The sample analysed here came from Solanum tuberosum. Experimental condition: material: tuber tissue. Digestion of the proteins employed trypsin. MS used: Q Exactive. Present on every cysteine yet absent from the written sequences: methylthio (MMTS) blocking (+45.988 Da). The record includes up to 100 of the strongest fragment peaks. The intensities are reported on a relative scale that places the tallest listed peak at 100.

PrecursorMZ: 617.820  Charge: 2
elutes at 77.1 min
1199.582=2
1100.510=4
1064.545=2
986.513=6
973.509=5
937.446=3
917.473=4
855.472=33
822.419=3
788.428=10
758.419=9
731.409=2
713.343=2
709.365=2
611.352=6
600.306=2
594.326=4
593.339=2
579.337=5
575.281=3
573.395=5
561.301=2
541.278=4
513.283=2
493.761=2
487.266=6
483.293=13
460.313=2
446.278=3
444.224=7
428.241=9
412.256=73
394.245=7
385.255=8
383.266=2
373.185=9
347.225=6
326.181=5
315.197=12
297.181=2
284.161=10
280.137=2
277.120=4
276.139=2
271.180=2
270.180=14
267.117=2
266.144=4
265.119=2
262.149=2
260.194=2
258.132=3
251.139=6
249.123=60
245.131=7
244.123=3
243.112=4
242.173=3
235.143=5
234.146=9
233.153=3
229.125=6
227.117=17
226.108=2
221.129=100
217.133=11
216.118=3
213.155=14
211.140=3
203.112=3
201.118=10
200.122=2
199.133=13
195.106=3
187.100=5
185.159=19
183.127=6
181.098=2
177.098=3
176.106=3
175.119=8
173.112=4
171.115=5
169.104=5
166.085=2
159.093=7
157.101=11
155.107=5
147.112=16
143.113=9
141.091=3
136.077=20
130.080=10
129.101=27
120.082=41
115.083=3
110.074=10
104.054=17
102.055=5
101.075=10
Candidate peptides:
* TFMPFQAPPAK (confident, 99%)
Calculated monoisotopic mass: 1233.6216 Da
Intensity explained: 52%
Backbone bonds with an ion: 7 of 10
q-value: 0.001
Species: Solanum tuberosum
Measured neutral mass: 1233.625 Da
Peaks accounted for: a2 221.129 | y4 412.256 | b2 249.123 | imm. F 120.082 | y8 855.472 | y1-H2O 129.101 | imm. M 104.054 | y1 147.112 | y5 483.293 | int(PF-CO) 217.133 | int(PFQ) 373.185 | y8++ 428.241 | y7 758.419 | int(PF) 245.131 | y4-H2O 394.245 | int(PFQA) 444.224 | y6 611.352 | y9 986.513 | y6-NH3 594.326 | int(PFQAP) 541.278 | y9++ 493.761